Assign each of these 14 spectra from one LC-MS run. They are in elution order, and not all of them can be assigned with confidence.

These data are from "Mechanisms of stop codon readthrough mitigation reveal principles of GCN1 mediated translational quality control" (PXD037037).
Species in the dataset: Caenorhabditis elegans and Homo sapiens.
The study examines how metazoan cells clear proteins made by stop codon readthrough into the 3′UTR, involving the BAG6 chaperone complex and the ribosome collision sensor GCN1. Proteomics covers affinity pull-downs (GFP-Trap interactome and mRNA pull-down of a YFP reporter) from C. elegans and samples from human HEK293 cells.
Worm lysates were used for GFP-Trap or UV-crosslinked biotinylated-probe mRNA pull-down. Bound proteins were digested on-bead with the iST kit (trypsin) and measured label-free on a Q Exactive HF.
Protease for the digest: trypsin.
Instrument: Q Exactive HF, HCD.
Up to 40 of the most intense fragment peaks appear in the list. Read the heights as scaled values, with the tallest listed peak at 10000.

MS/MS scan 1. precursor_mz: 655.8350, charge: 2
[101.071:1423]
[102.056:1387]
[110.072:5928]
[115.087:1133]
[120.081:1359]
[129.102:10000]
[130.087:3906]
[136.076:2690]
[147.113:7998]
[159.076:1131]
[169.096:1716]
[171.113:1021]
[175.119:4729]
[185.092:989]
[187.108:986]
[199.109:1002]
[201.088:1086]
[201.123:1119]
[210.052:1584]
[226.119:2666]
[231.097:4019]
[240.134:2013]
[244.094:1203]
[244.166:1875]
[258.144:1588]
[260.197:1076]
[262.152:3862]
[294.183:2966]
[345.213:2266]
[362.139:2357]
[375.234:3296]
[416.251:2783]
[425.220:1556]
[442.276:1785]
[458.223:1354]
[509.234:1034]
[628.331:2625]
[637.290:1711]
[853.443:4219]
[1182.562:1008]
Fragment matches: y1 +K at 147.113, y3 +PT at 345.213, y4 +A at 416.251, y6 +PD at 628.331, y9 +PGA at 853.443, y12 +EEA at 1182.562, b2 +KE at 258.144, b4 +EA at 458.223, y1-H2O at 129.102, y1-NH3 at 130.087, b2-H2O at 240.134, int APG at 226.119, int PGAPDA at 509.234, imm. E at 102.056
Proposed peptide: KEEAPGAPDAPTK
Reliability: 99%
Alternative assignments: -
Modifications: none; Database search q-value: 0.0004; Protein: Uncharacterized protein (CELE_F53G12.8, O01800); Protein's organism: Caenorhabditis elegans

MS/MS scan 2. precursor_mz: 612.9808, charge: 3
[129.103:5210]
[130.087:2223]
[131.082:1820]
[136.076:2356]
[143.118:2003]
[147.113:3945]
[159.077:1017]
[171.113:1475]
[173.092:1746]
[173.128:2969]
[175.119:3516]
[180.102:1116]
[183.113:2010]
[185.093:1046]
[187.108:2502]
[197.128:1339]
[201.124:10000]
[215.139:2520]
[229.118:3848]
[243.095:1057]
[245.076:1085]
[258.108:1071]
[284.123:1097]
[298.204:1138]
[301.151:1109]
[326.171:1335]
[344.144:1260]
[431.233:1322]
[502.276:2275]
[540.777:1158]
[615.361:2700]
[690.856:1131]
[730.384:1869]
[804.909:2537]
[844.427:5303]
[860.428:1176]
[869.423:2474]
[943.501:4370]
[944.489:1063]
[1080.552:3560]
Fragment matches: y1 +R at 175.119, y3 +QQ at 431.233, y4 +A at 502.276, y5 +L at 615.361, y6 +D at 730.384, y7 +N at 844.427, y8 +V at 943.501, y9 +H at 1080.552, y9++ at 540.777, y11++ +NK[Carboxymethyl] at 690.856, y13++ +DL at 804.909, y14++ +E at 869.423, b2 +VE at 229.118, b3 +D at 344.144, y14-H2O++ at 860.428, a2 at 201.124, int ED at 245.076, int NK[Carboxymethyl] at 301.151
Proposed peptide: VEDLNK[Carboxymethyl]HVNDLAQQR
Reliability: 75%
Alternative assignments: -

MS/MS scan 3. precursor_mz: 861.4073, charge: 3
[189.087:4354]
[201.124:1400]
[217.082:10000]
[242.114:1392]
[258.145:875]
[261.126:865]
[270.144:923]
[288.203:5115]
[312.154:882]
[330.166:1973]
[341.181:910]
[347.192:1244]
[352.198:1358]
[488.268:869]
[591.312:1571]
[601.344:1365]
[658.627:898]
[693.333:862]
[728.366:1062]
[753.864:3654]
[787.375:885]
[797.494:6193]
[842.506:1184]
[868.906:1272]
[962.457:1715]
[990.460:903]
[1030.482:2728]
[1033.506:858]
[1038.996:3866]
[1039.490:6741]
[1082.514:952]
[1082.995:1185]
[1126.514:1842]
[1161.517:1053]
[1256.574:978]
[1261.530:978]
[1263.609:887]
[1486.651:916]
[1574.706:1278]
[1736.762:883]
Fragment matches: y6 at 591.312, y7 +H at 728.366, y9 +SF at 962.457, y10 +A at 1033.506, y15++ at 787.375, y16++ +Y at 868.906, y19++ +GSV at 990.460, y20++ +P at 1038.996, y21++ +S at 1082.514, b2 +SE at 217.082, b3 +L at 330.166, y2-NH3 at 258.145, y20-NH3++ at 1030.482, b3-H2O at 312.154, a2 at 189.087, int LS at 201.124, int SPG at 242.114, int PGSV at 341.181, y20++ M+1 at 1039.490
Proposed peptide: SELSSPGSVYSSHTQASFHTGGTQK at M+2
Reliability: 90%
Alternative assignments: -
Modifications: none; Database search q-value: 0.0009; Protein: G domain-containing protein (C18B2.5, H2KYV3); Protein's organism: Caenorhabditis elegans

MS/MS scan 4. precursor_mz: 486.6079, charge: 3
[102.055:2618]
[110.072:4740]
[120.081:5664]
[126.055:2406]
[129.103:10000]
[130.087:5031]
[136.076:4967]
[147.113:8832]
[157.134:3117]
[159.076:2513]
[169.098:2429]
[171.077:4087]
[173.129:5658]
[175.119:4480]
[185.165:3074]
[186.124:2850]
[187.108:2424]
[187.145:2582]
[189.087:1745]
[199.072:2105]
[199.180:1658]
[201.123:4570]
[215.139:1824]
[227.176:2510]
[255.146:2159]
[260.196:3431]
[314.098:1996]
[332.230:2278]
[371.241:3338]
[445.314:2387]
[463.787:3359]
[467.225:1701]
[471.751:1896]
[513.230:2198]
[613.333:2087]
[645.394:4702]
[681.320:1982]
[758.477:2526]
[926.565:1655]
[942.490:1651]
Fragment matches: y1 +K at 147.113, y3 +GK at 332.230, y4 +I at 445.314, y6 +AE at 645.394, y7 +L at 758.477, y9 +PA at 926.565, y9++ at 463.787, y1-H2O at 129.103, y1-NH3 at 130.087, b6-H2O at 513.230, b8-H2O at 681.320, imm. E at 102.055
Proposed peptide: GGTSLDPALAEIGKK at M+1
Reliability: 90%
Alternative assignments: -
Modifications: none; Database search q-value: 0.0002; Protein: Gelsolin-like protein 1 (gsnl-1, Q21253); Protein's organism: Caenorhabditis elegans

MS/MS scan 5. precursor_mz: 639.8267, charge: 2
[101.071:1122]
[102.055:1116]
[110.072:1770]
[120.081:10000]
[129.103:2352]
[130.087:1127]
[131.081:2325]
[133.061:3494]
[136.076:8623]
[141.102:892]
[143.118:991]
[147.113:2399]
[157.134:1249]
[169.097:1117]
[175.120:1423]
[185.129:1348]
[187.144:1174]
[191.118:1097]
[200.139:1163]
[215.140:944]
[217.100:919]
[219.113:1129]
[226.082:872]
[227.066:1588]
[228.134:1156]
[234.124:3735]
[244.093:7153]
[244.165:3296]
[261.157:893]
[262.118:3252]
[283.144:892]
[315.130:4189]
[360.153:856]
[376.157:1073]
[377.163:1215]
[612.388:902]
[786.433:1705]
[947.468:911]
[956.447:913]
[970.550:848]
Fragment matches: y1 +K at 147.113, b2 +DQ at 244.093, b3 +A at 315.130, y1-H2O at 129.103, y1-NH3 at 130.087, y7-CH4SO at 786.433, y9-CH4SO at 970.550, b2-H2O at 226.082, b2-NH3 at 227.066, imm. Q at 101.071, imm. E at 102.055
Proposed peptide: DQAIELLNSM[Oxidation]K at M+1
Reliability: 55%
Alternative assignments: -

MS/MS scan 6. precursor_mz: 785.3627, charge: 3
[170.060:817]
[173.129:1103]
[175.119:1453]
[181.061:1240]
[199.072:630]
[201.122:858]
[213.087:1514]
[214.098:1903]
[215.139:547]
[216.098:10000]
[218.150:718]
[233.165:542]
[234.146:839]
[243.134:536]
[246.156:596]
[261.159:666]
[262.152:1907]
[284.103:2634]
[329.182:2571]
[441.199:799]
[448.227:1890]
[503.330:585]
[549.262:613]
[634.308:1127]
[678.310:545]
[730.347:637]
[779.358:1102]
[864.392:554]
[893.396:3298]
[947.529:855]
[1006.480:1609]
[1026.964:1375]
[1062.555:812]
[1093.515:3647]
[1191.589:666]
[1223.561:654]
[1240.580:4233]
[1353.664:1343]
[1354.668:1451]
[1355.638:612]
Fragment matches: y4 at 503.330, y9 at 947.529, y10 +D at 1062.555, y11 +E at 1191.589, y12 +Y at 1354.668, y15++ +DEE at 864.392, y18++ +PDI at 1026.964, b2-NH3 at 284.103, precursor-NH3+++ at 779.358
Proposed peptide: WNPDIDEEYEDSSGNVVTRK at M+1
Reliability: 90%
Alternative assignments: -
Modifications: none; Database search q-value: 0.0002; Protein: Matrin-type domain-containing protein (prp-9, Q22469); Protein's organism: Caenorhabditis elegans

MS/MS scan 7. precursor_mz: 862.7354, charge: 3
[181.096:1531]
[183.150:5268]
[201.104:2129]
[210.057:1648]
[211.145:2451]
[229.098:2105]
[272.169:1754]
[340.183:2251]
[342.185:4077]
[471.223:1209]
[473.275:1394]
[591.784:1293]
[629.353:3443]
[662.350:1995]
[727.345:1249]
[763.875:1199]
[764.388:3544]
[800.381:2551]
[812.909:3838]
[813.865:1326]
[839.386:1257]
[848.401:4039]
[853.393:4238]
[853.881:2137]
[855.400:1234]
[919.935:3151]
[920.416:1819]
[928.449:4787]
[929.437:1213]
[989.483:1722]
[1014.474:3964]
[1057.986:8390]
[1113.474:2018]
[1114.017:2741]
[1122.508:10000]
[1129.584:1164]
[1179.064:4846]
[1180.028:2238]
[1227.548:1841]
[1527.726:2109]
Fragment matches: y2 +PR at 272.169, y5 +NSR at 629.353, y9++ at 591.784, y13++ at 800.381, y15++ +QQ at 928.449, y17++ +GD at 1014.474, y18++ +S at 1057.986, y19++ +E at 1122.508, y20++ +I at 1179.064, b2 +MP at 229.098, b3 +I at 342.185, b4 +E at 471.223, y6-NH3 at 727.345, y7-NH3 at 855.400, y15-NH3++ at 919.935, a2 at 201.104, int PI-CO at 183.150, int PI at 211.145
Proposed peptide: MPIESGDQQFGNVYFQDNSRPR at M+1
Reliability: 90%
Alternative assignments: -
Modifications: none; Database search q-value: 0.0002; Protein: CX domain-containing protein (CELE_H06I04.6, C7GIK1); Protein's organism: Caenorhabditis elegans

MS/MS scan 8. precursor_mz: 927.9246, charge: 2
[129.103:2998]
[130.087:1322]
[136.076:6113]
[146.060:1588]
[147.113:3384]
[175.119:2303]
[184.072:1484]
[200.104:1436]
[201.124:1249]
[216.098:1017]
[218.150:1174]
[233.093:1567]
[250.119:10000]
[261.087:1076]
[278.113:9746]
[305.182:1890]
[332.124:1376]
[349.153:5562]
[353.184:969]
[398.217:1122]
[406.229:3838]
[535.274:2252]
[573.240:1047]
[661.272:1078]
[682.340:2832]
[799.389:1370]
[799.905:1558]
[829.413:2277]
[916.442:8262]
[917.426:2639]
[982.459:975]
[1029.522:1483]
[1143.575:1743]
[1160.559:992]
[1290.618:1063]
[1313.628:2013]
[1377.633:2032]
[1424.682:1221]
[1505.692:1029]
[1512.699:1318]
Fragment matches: y1 +K at 147.113, y2 +A at 218.150, y3 +S at 305.182, y4 +T at 406.229, y5 +E at 535.274, y6 +F at 682.340, y7 +F at 829.413, y8 +S at 916.442, y9 +I at 1029.522, y10 +N at 1143.575, y11 +M[Oxidation] at 1290.618, y12 +S at 1377.633, y13 +Q at 1505.692, b2 +NY at 278.113, b3 +A at 349.153, y1-H2O at 129.103, y1-NH3 at 130.087, y2-NH3 at 201.124, y12-CH4SO at 1313.628, b2-NH3 at 261.087, b3-NH3 at 332.124, a2 at 250.119, int AQ at 200.104, int QS at 216.098, imm. Y at 136.076
Proposed peptide: NYAQSM[Oxidation]NISFFETSAK at M+1
Reliability: 99%
Alternative assignments: -
Modifications: oxidation on M6; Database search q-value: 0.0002; Protein: Ras-related protein Rab-35 (rab-35, Q9U2C3); Protein's organism: Caenorhabditis elegans

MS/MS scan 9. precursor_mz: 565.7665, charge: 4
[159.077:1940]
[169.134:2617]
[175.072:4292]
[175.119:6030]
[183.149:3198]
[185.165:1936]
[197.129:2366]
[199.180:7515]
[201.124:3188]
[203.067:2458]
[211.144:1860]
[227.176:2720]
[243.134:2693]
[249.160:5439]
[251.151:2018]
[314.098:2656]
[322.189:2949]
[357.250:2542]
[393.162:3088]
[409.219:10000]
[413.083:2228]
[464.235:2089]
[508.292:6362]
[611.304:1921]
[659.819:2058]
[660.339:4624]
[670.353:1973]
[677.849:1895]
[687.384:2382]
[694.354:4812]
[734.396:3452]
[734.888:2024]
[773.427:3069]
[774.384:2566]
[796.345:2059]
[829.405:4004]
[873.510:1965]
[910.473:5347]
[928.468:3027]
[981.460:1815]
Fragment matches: y1 +R at 175.119, y2 +F at 322.189, y3 +S at 409.219, y4 +V at 508.292, y6 +GE at 694.354, y9 +SAE at 981.460, b2 +DS at 203.067, b3-H2O at 314.098, a2 at 175.072
Proposed peptide: DSEEPLSHVHFSAEGEVSFR at M+1
Reliability: 90%
Alternative assignments: -
Modifications: none; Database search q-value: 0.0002; Protein: Endoplasmin homolog (enpl-1, Q22235); Protein's organism: Caenorhabditis elegans

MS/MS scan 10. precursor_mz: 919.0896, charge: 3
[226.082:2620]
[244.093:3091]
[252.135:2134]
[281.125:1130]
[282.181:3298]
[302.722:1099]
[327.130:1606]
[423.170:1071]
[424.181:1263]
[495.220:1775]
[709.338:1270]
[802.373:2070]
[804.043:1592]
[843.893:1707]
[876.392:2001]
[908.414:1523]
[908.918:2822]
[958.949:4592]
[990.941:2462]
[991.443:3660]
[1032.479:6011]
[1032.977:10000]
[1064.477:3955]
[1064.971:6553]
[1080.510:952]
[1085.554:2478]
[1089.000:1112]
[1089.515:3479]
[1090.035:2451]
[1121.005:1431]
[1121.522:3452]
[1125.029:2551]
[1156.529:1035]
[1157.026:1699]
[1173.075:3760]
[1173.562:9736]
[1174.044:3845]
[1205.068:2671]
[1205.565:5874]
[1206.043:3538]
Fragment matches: y11++ at 709.338, y13++ +GE at 802.373, y16++ +TEM[Oxidation] at 990.941, y17++ +F at 1064.477, y18++ +L at 1121.005, y19++ +A at 1156.529, y20++ +P at 1205.068, b2 +EN at 244.093, y17-CH4SO++ at 1032.479, b2-H2O at 226.082, b3-H2O at 327.130, b4-H2O at 424.181, b5-H2O at 495.220, int PAL at 282.181, y16++ M+1 at 991.443, y17-CH4SO++ M+1 at 1032.977, y17++ M+1 at 1064.971, y19++ M+1 at 1157.026, y20++ M+1 at 1205.565
Proposed peptide: ENTPALFTEM[Oxidation]GELNNEEWRETAR at M+2
Reliability: 85%
Alternative assignments: -
Modifications: oxidation on M10; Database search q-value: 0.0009

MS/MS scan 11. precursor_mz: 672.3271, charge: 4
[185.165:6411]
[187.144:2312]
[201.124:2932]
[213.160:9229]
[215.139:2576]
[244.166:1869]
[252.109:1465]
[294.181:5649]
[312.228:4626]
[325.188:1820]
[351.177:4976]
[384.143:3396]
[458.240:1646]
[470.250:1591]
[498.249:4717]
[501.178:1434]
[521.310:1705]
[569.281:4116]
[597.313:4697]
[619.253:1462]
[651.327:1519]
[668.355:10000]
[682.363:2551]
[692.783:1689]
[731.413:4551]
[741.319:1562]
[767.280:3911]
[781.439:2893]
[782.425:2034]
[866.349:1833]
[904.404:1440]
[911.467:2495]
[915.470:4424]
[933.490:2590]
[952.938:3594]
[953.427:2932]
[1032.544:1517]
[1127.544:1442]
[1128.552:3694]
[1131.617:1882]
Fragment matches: y2 +FK at 294.181, y4 +NI at 521.310, y6 +NF at 782.425, y7 +E at 911.467, y14++ at 904.404, y15++ +P at 952.938, b3 +VNH at 351.177, b4 +F at 498.249, b5 +V at 597.313, b6 +A at 668.355, b7 +L at 781.439, b6-NH3 at 651.327, a4 at 470.250, int PC[Carbamidomethyl]DQ at 501.178, int PC[Carbamidomethyl]DQHE at 767.280
Proposed peptide: VNHFVALPC[Carbamidomethyl]DQHEVQENFNIFK at M+1
Reliability: 45%
Alternative assignments: VNHFVALPC[Carbamidomethyl]DQHEVQ[Deamidated]ENFNIFK (confidence 25%); VNHFVALPC[Carbamidomethyl]DQ[Deamidated]HEVQENFNIFK (confidence 15%)
Protein: K Homology domain-containing protein (ascc-1, A9Z1L6); Protein's organism: Caenorhabditis elegans

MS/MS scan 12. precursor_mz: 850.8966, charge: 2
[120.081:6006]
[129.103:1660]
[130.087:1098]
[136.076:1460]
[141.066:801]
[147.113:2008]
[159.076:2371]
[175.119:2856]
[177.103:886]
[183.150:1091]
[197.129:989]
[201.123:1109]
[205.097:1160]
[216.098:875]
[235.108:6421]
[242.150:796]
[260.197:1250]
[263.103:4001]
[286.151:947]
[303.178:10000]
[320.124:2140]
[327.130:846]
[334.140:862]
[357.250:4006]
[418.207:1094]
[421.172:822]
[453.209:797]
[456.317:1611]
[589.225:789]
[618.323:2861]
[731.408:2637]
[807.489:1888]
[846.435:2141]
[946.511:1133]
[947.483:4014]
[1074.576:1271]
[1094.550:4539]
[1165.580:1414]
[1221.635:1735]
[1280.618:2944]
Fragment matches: y1 +R at 175.119, y2 +Q at 303.178, y3 +D at 418.207, y5 +SL at 618.323, y6 +I at 731.408, y7 +D at 846.435, y8 +T at 947.483, y9 +F at 1094.550, y10 +A at 1165.580, y11 +N[Deamidated] at 1280.618, b2 +DF at 263.103, b3 +G at 320.124, b4 +T at 421.172, y2-NH3 at 286.151, b6-H2O at 589.225, a2 at 235.108, int GT-H2O at 141.066, int GT at 159.076, int FG-CO at 177.103, int IS at 201.123, int FG at 205.097, int N[Deamidated]AF at 334.140, imm. F at 120.081
Proposed peptide: DFGTN[Deamidated]AFTDISLDQR
Reliability: 99%
Alternative assignments: -
Modifications: deamidation on N5; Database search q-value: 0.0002; Protein: C-type lectin domain-containing protein (clec-266, H2KZ07); Protein's organism: Caenorhabditis elegans

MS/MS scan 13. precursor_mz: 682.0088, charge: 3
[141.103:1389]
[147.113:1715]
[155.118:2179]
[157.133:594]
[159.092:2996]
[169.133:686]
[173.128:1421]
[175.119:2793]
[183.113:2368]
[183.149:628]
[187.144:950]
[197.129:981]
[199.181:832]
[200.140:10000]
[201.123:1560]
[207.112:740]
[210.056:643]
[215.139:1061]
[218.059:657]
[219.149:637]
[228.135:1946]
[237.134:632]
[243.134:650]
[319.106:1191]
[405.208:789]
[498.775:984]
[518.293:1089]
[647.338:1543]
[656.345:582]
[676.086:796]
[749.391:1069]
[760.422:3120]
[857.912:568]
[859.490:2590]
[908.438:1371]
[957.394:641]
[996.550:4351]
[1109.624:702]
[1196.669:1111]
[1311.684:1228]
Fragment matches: y1 +R at 175.119, y3 +TE at 405.208, y4 +I at 518.293, y5 +E at 647.338, y6 +I at 760.422, y7 +V at 859.490, y8 +H at 996.550, y8++ at 498.775, y9 +I at 1109.624, y10 +S at 1196.669, y11 +D at 1311.684, y11++ at 656.345, y12++ +W at 749.391, y14++ +GC[Carbamidomethyl] at 857.912, y15++ +T at 908.438, b2 +NI at 228.135, a2 at 200.140, int SI-CO at 173.128, int SI-H2O at 183.113, int IT-CO at 187.144, int IT-H2O at 197.129, int SI at 201.123, int IT at 215.139, int GC[Carbamidomethyl] at 218.059, int HV at 237.134, int IE at 243.134, int TGC[Carbamidomethyl] at 319.106, imm. W at 159.092
Proposed peptide: NITGC[Carbamidomethyl]WDSIHVIEITER at M+1
Reliability: 99%
Alternative assignments: -
Modifications: carbamidomethylation on C5; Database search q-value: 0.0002; Protein: F-actin-capping protein subunit beta (cap-2, P34686); Protein's organism: Caenorhabditis elegans

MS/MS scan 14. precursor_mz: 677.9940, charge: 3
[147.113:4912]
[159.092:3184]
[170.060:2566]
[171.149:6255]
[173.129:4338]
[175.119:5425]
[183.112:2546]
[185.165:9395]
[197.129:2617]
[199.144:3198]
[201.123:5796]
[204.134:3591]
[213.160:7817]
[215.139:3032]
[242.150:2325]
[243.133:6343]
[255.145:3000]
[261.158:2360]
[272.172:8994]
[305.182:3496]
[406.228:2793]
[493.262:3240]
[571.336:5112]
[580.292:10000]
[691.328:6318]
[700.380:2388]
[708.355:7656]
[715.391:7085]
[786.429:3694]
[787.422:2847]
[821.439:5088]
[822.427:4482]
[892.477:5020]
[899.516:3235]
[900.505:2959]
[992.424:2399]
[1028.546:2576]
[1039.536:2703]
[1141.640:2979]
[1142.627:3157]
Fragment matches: y1 +K at 147.113, y2 +G at 204.134, y3 +T at 305.182, y4 +T at 406.228, y5 +S at 493.262, y6 +S at 580.292, y7 +Q at 708.355, y8 +I at 821.439, y9 +A at 892.477, y10 +F at 1039.536, b2 +VT at 201.123, b9 at 992.424, y7-NH3 at 691.328, b2-H2O at 183.112, a2 at 173.129
Proposed peptide: VTSMDSELEFAIQSSTTGK at M+1
Reliability: 99%
Alternative assignments: -
Modifications: none; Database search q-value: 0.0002; Protein: Moesin/ezrin/radixin homolog 1 (erm-1, G5EGU8); Protein's organism: Caenorhabditis elegans